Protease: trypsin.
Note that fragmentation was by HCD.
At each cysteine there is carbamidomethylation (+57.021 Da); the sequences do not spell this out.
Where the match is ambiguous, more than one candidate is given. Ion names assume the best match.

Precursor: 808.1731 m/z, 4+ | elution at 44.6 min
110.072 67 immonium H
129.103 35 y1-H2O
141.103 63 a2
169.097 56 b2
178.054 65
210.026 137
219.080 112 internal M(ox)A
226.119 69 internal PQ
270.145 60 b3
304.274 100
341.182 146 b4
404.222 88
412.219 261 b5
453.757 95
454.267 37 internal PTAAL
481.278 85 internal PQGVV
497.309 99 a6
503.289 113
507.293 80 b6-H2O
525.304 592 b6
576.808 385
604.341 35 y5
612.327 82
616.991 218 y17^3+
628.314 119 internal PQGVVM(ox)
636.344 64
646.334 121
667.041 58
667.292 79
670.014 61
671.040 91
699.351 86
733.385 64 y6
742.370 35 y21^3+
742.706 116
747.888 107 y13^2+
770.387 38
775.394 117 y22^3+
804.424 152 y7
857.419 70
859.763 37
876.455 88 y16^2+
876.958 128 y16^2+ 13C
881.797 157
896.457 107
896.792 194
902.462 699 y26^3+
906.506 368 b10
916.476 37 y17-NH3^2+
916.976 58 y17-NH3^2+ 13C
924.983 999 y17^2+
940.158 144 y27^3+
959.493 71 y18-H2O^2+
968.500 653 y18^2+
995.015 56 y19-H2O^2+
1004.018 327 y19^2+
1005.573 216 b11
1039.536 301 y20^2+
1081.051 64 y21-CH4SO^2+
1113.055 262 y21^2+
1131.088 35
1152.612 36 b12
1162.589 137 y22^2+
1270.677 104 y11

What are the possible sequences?
APTAALPQGVVM(ox)AASPGSLHSPQQLAEEATRK
Chance of being right: 85%
Other candidates: PATAALPQGVVM(ox)AASPGSLHSPQQLAEEATRK (confidence 10%)